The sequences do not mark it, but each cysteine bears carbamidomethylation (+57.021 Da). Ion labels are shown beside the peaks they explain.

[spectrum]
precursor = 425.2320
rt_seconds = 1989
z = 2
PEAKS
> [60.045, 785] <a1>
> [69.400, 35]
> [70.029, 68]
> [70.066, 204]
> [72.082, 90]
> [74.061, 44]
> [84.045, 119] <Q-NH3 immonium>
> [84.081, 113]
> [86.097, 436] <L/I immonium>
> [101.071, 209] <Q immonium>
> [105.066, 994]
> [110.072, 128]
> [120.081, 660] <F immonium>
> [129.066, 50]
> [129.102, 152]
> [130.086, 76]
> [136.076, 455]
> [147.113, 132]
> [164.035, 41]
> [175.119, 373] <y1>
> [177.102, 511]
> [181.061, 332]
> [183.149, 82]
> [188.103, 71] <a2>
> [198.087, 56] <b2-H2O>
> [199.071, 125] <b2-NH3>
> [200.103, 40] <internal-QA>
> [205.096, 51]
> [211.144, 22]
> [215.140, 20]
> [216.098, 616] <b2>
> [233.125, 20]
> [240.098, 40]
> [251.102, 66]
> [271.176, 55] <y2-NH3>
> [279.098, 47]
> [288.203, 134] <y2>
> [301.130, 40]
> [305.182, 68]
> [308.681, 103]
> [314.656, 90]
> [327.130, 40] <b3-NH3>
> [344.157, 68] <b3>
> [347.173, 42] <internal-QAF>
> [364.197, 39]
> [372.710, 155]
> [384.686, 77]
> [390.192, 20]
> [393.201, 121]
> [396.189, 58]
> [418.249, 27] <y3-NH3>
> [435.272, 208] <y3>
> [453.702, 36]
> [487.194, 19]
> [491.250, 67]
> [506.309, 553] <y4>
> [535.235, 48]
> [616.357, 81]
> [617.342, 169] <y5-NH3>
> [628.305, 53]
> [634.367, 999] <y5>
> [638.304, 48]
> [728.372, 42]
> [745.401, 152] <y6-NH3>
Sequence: SQQAFLR
Confidence: confident, 99%
Could also be: none found
Precursor mass error: -1.2 ppm; Explained intensity: 55%; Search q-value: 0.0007; Neutral mass: 848.449 Da

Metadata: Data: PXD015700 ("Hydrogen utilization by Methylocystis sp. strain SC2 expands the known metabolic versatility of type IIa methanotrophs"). Sampled organism(s): Methylocystis hydrogenophila. Experimental condition: strain: SC2; material: cells. Peptides were produced with trypsin as the protease. These spectra were measured on Q Exactive.